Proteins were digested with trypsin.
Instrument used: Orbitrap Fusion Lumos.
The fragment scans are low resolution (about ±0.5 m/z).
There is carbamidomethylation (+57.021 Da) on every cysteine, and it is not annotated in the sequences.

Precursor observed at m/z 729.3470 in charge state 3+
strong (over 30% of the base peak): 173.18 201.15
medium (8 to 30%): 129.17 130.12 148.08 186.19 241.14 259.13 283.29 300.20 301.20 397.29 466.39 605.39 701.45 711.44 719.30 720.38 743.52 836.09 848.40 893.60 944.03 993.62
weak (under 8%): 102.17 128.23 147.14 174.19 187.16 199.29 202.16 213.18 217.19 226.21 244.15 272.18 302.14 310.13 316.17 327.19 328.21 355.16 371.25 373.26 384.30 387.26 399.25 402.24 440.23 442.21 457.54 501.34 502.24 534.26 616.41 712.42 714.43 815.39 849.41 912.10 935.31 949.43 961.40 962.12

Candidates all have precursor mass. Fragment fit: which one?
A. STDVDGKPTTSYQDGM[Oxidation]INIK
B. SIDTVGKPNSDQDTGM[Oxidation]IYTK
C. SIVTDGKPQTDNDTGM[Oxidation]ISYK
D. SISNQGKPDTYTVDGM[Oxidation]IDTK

The answer is C. How many b and y ions does each candidate match? 5 for A, 10 for B, 15 for C and 5 for D.

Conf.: firm
Peaks accounted for:
ion	m/z
y1	147.14
y2	310.13
y3	397.29
y6	714.43
y7	815.39
y13 2+	743.52
y15 2+	836.09
y16 2+	893.60
y17 2+	944.03
y18 2+	993.62
b2	201.15
b3	300.20
b7	701.45
y1-H2O	129.17
a2	173.18
a3	272.18